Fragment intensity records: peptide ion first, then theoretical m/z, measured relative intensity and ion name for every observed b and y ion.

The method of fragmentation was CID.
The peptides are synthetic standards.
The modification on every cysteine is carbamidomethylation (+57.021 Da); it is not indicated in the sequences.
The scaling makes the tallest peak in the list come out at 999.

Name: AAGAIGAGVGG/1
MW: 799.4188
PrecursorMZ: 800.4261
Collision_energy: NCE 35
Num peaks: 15
232.1292 4 y(3)
271.1401 14 b(4)
289.1506 5 y(4)
360.1878 10 y(5)
384.2242 35 b(5)
417.2092 143 y(6)
441.2456 45 b(6)
512.2827 184 b(7)
530.2933 87 y(7)
569.3042 116 b(8)
601.3304 15 y(8)
658.3519 62 y(9)
668.3726 999 b(9)
725.3940 419 b(10)
729.3890 25 y(10)

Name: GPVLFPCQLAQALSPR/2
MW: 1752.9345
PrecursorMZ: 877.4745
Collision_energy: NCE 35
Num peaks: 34
254.1499 10 b(3)
272.1717 34 y(2)
359.2037 130 y(3)
367.2340 33 b(4)
428.2560 1 y(8)^2+
472.2878 32 y(4)
492.2853 1 y(9)^2+
514.3024 189 b(5)
543.3250 62 y(5)
572.3006 3 y(10)^2+
611.3552 10 b(6)
620.8270 168 y(11)^2+
671.3835 63 y(6)
694.3612 104 y(12)^2+
742.4206 81 y(7)
750.9032 65 y(13)^2+
771.3858 8 b(7)
800.4374 4 y(14)^2+
848.9638 11 y(15)^2+
855.5047 31 y(8)
899.4444 15 b(8)
983.5632 19 y(9)
1012.5284 36 b(9)
1083.5656 39 b(10)
1143.5939 28 y(10)
1211.6241 43 b(11)
1240.6467 999 y(11)
1282.6613 22 b(12)
1387.7151 181 y(12)
1395.7454 146 b(13)
1482.7773 68 b(14)
1500.7992 15 y(13)
1579.8301 2 b(15)
1599.8676 2 y(14)

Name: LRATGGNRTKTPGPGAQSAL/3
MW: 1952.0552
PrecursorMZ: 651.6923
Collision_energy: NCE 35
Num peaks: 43
203.1390 15 y(2)
250.1530 7 b(5)^2+
270.1924 50 b(2)
290.1711 24 y(3)
341.2296 18 b(3)
413.7357 158 b(8)^2+
418.2296 35 y(4)
442.2773 49 b(4)
464.2596 100 b(9)^2+
489.2667 74 y(5)
499.2987 61 b(5)
513.7825 57 y(11)^2+
528.3071 303 b(10)^2+
546.2882 117 y(6)
564.3064 206 y(12)^2+
578.8309 999 b(11)^2+
627.3573 135 b(12)^2+
642.3569 870 y(13)^2+
643.3409 400 y(7)
655.8680 55 b(13)^2+
670.3631 37 b(7)
699.3784 43 y(14)^2+
700.3624 67 y(8)
704.3944 132 b(14)^2+
727.8892 26 y(15)^2+
732.9052 106 b(15)^2+
756.3999 43 y(16)^2+
768.4237 711 b(16)^2+
797.4152 485 y(9)
806.9237 31 y(17)^2+
826.4642 33 b(8)
832.4530 713 b(17)^2+
842.4423 262 y(18)^2+
875.9690 88 b(18)^2+
898.4629 148 y(10)
911.4875 256 b(19)^2+
920.4929 116 y(19)^2+
927.5119 20 b(9)
1026.5579 28 y(11)
1055.6068 8 b(10)
1127.6055 28 y(12)
1156.6545 13 b(11)
1464.8030 2 b(15)

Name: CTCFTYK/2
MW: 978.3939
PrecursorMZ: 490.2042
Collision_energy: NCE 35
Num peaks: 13
147.1128 63 y(1)
262.0856 510 b(2)
310.1761 214 y(2)
359.6651 111 y(5)^2+
410.1889 36 y(6)^2+
411.2238 280 y(3)
422.1162 77 b(3)
558.2922 329 y(4)
569.1847 32 b(4)
670.2324 38 b(5)
718.3229 999 y(5)
819.3705 121 y(6)
833.2957 35 b(6)

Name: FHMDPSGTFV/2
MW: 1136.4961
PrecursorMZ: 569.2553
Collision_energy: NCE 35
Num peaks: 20
265.1547 213 y(2)
285.1346 20 b(2)
358.1471 1 b(6)^2+
366.2024 50 y(3)
416.1751 28 b(3)
423.2238 17 y(4)
437.1816 75 b(8)^2+
495.7211 5 y(9)^2+
510.2558 999 y(5)
510.7158 999 b(9)^2+
531.2020 145 b(4)
607.3086 122 y(6)
628.2548 10 b(5)
715.2868 44 b(6)
722.3356 24 y(7)
772.3083 62 b(7)
853.3760 8 y(8)
873.3560 409 b(8)
990.4349 2 y(9)
1020.4244 138 b(9)

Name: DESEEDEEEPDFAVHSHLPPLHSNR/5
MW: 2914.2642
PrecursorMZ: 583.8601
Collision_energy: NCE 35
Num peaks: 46
175.1190 3 y(1)
241.8014 5 y(6)^3+
245.0768 54 b(2)
257.1300 4 y(4)^2+
274.1523 3 y(7)^3+
289.1619 1 y(2)
311.8470 1 y(8)^3+
332.1089 7 b(3)
362.1985 1 y(6)^2+
376.1939 19 y(3)
386.5440 3 y(10)^3+
410.7249 29 y(7)^2+
461.1514 26 b(4)
465.2531 6 y(12)^3+
467.2669 16 y(8)^2+
488.9321 23 y(13)^3+
513.2528 18 y(4)
535.7963 13 y(9)^2+
537.9550 61 y(14)^3+
576.2972 28 y(15)^3+
590.1940 33 b(5)
608.6482 999 y(16)^3+
626.3369 5 y(5)
651.6624 109 y(17)^3+
661.5889 4 b(17)^3+
694.6766 90 y(18)^3+
699.2836 5 b(18)^3+
705.2209 34 b(6)
723.3896 5 y(6)
731.6345 8 b(19)^3+
732.8946 2 y(13)^2+
737.6908 15 y(19)^3+
776.0331 24 y(20)^3+
801.6802 8 b(21)^3+
806.4288 5 y(14)^2+
820.4424 4 y(7)
834.2635 43 b(7)
862.0615 1 y(22)^3+
876.3771 1 b(23)^3+
891.0721 5 y(23)^3+
912.4686 1 y(16)^2+
923.3503 3 b(16)^2+
933.5265 2 y(8)
963.3062 53 b(8)
1092.3488 45 b(9)
1304.4285 2 b(11)

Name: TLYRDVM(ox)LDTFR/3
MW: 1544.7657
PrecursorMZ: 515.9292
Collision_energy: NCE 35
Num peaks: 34
161.5973 1 y(2)^2+
175.1190 5 y(1)
212.1212 2 y(3)^2+
215.1390 119 b(2)
267.6554 1 b(4)^2+
269.6346 3 y(4)^2+
322.1874 10 y(2)
325.1689 4 b(5)^2+
326.1767 12 y(5)^2+
374.7030 19 b(6)^2+
378.2024 8 b(3)
399.6944 58 y(6)^2+
423.2350 54 y(3)
448.2207 118 b(7)^2+
449.2286 44 y(7)^2+
504.7628 39 b(8)^2+
506.7420 64 y(8)^2+
534.3035 8 b(4)
538.2620 92 y(4)
562.2762 40 b(9)^2+
584.7926 34 y(9)^2+
612.8001 14 b(10)^2+
649.3304 24 b(5)
651.3461 127 y(5)
666.3243 999 y(10)^2+
686.3343 3 b(11)^2+
722.8663 34 y(11)^2+
748.3988 36 b(6)
798.3815 31 y(6)
895.4342 20 b(7)
897.4499 3 y(7)
1008.5182 1 b(8)
1012.4768 1 y(8)
1123.5452 1 b(9)

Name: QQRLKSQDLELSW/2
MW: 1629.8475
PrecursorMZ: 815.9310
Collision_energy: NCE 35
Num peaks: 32
257.1244 11 b(2)
292.1292 120 y(2)
371.2219 10 b(6)^2+
405.2133 122 y(3)
413.2256 87 b(3)
435.2512 24 b(7)^2+
492.7647 44 b(8)^2+
526.3096 280 b(4)
534.2559 96 y(4)
549.3067 45 b(9)^2+
553.2798 20 y(9)^2+
613.8280 265 b(10)^2+
647.3399 511 y(5)
654.4045 540 b(5)
670.3701 293 b(11)^2+
687.8724 240 y(11)^2+
713.8860 999 b(12)^2+
741.4366 168 b(6)
751.9017 89 y(12)^2+
762.3668 60 y(6)
869.4952 209 b(7)
890.4254 52 y(7)
977.4575 170 y(8)
984.5221 526 b(8)
1097.6062 286 b(9)
1105.5524 81 y(9)
1218.6365 52 y(10)
1226.6488 245 b(10)
1339.7328 68 b(11)
1374.7375 41 y(11)
1426.7649 7 b(12)
1502.7961 1 y(12)

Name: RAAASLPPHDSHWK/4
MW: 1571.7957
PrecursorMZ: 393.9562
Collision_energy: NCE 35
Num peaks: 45
147.1128 13 y(1)
150.0949 2 b(3)^2+
157.4219 5 y(3)^3+
167.0997 3 y(2)^2+
185.6135 7 b(4)^2+
228.1455 25 b(2)
229.1295 27 b(5)^2+
270.4612 6 y(6)^3+
279.1452 38 y(4)^2+
285.6715 51 b(6)^2+
299.1826 28 b(3)
301.1716 10 b(9)^3+
302.8121 11 y(7)^3+
333.1921 19 y(2)
334.1979 25 b(7)^2+
335.1630 322 y(8)^3+
336.6586 29 y(5)^2+
339.5139 16 b(10)^3+
370.2197 75 b(4)
382.7243 63 b(8)^2+
401.8683 15 y(10)^3+
405.1881 27 y(6)^2+
414.2109 11 b(12)^3+
425.5474 29 y(11)^3+
449.2264 26 y(12)^3+
451.2538 21 b(9)^2+
453.7145 149 y(7)^2+
457.2518 204 b(5)
470.2510 19 y(3)
472.9055 41 y(13)^3+
502.2408 999 y(8)^2+
552.2833 41 b(11)^2+
557.2831 13 y(4)
558.7829 40 y(9)^2+
570.3358 77 b(6)
602.2989 68 y(10)^2+
637.8174 5 y(11)^2+
667.3886 2 b(7)
672.3100 5 y(5)
673.3360 6 y(12)^2+
708.8546 1 y(13)^2+
809.3689 3 y(6)
901.5002 1 b(9)
906.4217 1 y(7)
1003.4744 1 y(8)